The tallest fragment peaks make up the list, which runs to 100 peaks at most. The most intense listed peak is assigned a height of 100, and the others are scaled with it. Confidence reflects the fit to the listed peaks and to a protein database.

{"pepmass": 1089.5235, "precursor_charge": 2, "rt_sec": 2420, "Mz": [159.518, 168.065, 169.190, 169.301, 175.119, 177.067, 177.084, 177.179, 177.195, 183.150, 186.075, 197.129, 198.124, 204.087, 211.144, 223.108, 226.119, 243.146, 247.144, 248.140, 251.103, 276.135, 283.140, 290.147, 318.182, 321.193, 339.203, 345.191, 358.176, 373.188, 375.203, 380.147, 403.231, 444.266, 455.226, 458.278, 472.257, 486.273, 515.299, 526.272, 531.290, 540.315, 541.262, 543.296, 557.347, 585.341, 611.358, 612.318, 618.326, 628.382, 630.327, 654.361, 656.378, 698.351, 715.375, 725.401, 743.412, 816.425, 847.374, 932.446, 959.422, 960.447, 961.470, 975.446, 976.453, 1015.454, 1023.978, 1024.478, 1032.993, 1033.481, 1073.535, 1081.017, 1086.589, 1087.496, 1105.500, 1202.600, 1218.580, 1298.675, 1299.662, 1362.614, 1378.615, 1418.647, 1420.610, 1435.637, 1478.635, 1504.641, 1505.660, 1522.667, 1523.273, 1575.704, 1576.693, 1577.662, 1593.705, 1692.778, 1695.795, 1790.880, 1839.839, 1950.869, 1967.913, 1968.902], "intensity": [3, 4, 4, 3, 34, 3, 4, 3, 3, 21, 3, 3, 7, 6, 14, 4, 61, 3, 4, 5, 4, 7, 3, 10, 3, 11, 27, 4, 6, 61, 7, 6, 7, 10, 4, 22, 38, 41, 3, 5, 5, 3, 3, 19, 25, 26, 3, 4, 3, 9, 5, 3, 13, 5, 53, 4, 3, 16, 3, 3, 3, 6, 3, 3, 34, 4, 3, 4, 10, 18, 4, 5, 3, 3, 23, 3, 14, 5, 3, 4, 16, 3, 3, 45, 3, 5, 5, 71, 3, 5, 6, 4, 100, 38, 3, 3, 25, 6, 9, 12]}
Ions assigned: 175.119 is y1; 290.147 is y2; 403.231 is y3; 531.290 is y4; 618.326 is y5; 715.375 is y6; 816.425 is y7; 976.453 is y8; 1105.500 is y9; 1218.580 is y10; 1378.615 is y11; 1435.637 is y12; 1522.667 is y13; 1593.705 is y14; 1692.778 is y15; 1839.839 is y16; 1967.913 is y17; 211.144 is b2; 339.203 is b3; 486.273 is b4; 585.341 is b5; 656.378 is b6; 743.412 is b7; 1202.600 is b11; 1362.614 is b12; 698.351 is y6-NH3; 959.422 is y8-NH3; 1087.496 is y9-H2O; 1575.704 is y14-H2O; 1576.693 is y14-NH3; 1950.869 is y17-NH3; 975.446 is y17-H2O^2; 1023.978 is y18-H2O^2; 321.193 is b3-H2O; 725.401 is b7-H2O; 183.150 is a2; 458.278 is a4; 557.347 is a5; 628.382 is a6; 1081.017 is precursor-NH3^2; 198.124 is int PQ-CO; 226.119 is int PQ; 247.144 is int FV; 248.140 is int QF-CO; 276.135 is int QF; 318.182 is int FVA; 373.188 is int PQF; 375.203 is int QFV; 472.257 is int PQFV; 541.262 is int PSQLD; 543.296 is int PQFVA; 630.327 is int PQFVAS; 1024.478 is y18-H2O^2+i; 1968.902 is y17+i
Plausible peptides:
- LPQFVASGC[Carbamidomethyl]LEC[Carbamidomethyl]TPSQLDR, 99%
Modified residues: carbamidomethylation on C9 and carbamidomethylation on C12 | Molecular formula: C92H148N26O31S2 | Calculated monoisotopic mass: 2177.0245 Da | Share of listed intensity explained: 84% | Cleavages seen: 17 of 18 | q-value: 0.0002 | From protein: Chemosensory protein (Q3LB86) | Order taken from the database: L1-P2

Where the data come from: Enzyme used for proteolysis: trypsin. Run on Q Exactive HF.